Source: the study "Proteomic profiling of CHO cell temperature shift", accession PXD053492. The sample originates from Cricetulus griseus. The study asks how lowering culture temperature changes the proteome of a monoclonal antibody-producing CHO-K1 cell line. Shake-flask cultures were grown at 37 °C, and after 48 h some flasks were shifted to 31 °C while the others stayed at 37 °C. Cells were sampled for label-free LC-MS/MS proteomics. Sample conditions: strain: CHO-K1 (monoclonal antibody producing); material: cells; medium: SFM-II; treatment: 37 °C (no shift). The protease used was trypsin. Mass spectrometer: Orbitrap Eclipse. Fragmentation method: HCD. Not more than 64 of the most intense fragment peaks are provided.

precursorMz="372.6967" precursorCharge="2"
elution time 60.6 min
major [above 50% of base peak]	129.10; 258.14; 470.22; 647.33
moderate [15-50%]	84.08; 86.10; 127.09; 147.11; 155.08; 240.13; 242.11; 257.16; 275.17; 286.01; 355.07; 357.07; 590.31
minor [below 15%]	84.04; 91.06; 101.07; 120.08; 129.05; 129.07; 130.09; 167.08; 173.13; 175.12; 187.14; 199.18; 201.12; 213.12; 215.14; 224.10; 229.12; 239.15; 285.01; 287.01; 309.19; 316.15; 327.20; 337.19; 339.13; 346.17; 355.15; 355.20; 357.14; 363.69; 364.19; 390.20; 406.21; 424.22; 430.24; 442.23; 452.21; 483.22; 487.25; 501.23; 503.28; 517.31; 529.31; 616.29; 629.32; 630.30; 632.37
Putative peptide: GSLPDQK
Probability correct: 0.80
Could also be: LGSDPQK (prob. 0.05)
Observed mass: 743.379 Da
Explained peaks (top candidate): immonium Q-NH3 84.04; immonium K-NH3 84.08; immonium L/I 86.10; immonium Q 101.07; y1-H2O 129.10; y1-NH3 130.09; y1 147.11; b3-H2O 240.13; y2-H2O 257.16; b3 258.14; y2 275.17; precursor-H2O^2+ 363.69; precursor-NH3^2+ 364.19; y3 390.20; a5 442.23; b5-H2O 452.21; b5 470.22; y4 487.25